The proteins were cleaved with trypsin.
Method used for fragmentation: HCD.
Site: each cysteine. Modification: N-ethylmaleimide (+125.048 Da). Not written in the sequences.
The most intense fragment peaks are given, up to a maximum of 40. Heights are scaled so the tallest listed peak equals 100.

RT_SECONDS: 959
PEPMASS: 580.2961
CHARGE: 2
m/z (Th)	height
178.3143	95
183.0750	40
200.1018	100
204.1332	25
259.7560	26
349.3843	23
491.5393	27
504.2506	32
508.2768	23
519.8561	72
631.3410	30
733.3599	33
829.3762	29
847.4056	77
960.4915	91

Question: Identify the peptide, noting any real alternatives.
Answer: AQINTQHYGK, 0.99

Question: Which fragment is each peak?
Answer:
204.1332: y2
504.2506: y4
733.3599: y6
847.4056: y7
960.4915: y8
200.1018: b2
183.0750: b2-NH3

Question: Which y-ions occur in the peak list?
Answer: y2, y4, y6, y7 and y8.

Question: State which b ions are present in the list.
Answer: b2.